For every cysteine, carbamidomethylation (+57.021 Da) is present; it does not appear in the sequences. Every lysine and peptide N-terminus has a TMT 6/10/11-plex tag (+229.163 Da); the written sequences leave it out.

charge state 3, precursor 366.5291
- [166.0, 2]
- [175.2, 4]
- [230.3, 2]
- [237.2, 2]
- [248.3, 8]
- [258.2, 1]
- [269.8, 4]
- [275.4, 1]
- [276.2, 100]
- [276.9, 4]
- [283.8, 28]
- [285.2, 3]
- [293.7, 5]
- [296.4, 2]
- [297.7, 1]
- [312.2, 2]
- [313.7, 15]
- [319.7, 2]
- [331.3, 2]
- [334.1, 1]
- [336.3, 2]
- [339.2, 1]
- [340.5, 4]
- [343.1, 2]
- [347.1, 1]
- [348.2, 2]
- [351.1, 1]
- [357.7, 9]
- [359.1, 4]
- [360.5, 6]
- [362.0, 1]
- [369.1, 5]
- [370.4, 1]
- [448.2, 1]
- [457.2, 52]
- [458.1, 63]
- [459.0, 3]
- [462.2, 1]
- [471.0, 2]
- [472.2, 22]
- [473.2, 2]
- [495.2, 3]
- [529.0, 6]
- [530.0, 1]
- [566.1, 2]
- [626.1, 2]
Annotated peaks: y1 = 175.2, y5²⁺ = 313.7, b1 = 359.1, y3 = 369.1, b2 = 472.2, b2 13C = 473.2, y4 = 529.0, y4 13C = 530.0
Match: ELPCGHR
Estimated confidence: high
Runners-up: none
Mods: only the fixed ones | Monoisotopic mass: 1096.5651 Da | Bond coverage: 5 of 6 | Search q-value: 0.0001 | Protein match: Nuclear transcription factor, X-box binding-like 1 (Nfxl1, E9Q8I7) | Residues: 779-785 | Taxon: Mus musculus | Observed mass: 1096.565 Da | Order taken from the database: G5-H6

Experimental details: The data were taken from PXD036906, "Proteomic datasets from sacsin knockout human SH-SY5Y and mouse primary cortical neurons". Sample: Mus musculus. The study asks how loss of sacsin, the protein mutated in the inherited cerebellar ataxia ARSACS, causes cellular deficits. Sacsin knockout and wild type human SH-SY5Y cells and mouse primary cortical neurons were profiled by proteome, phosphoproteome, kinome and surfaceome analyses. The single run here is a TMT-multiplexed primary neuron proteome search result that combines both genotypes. The peptides come from proteins digested with trypsin. MS2 fragmentation method: CID. Fragment m/z values are accurate only to about 0.5.